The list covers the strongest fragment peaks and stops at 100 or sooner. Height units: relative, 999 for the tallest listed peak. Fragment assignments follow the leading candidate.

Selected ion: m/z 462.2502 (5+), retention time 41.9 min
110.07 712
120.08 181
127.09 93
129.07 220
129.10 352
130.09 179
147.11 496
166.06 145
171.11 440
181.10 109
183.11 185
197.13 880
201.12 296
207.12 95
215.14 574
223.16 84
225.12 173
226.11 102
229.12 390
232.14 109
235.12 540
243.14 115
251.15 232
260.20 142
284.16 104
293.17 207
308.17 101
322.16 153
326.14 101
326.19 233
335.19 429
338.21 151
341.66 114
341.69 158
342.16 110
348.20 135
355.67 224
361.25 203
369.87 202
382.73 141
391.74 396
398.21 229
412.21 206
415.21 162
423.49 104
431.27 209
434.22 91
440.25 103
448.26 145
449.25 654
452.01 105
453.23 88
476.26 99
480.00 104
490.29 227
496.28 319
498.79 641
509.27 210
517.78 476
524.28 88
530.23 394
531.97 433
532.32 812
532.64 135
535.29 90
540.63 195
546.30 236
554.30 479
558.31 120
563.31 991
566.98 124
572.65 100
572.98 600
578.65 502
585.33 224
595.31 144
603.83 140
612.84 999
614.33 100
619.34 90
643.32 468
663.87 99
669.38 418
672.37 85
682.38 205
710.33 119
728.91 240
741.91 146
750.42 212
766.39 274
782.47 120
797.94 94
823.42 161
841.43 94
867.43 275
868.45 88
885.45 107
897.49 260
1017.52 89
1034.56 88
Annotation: 232.14 (y2), 431.27 (y4), 532.32 (y5), 669.38 (y6), 335.19 (y6^2), 782.47 (y7), 391.74 (y7^2), 897.49 (y8), 449.25 (y8^2), 498.79 (y9^2), 563.31 (y10^2), 612.84 (y11^2), 243.14 (b2), 885.45 (b8), 326.19 (y6-H2O^2), 382.73 (y7-H2O^2), 440.25 (y8-H2O^2), 554.30 (y10-H2O^2), 603.83 (y11-H2O^2), 225.12 (b2-H2O), 338.21 (b3-H2O), 453.23 (b4-H2O), 867.43 (b8-H2O), 434.22 (b8-H2O^2), 215.14 (a2), 415.21 (internal-SRGN), 110.07 (immonium H)
Peptide: EILDSRGNPTVEVDLHTAKGR
How sure: very strong, 99%
Competing matches: -
Theoretical neutral mass: 2306.1979 Da | Bond coverage: 11 of 20 | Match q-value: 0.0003 | Protein: Beta-enolase (ENO3, A0ABM5EJR9) | Residues: 10-30 | Protein's organism: Pogona vitticeps | Measured neutral mass: 2306.215 Da | Order not shown by the fragments: E1-I2, L3-N8, P9-T10, A18-K19, G20-R21

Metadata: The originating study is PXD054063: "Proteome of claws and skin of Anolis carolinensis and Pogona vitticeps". Species listed for the study: Anolis carolinensis and Pogona vitticeps. The study tests whether genes linked to claws (hair keratin homologs and epidermal differentiation complex genes EDYM1 and EDCCs) are expressed as proteins in lizard claws. Claws or claw-bearing toes and skin of the green anole and bearded dragon were compared by shotgun proteomics. Conditions of this sample: material: back skin. The sample was digested using trypsin. Fragmentation by HCD; spectra measured on Orbitrap Exploris 480.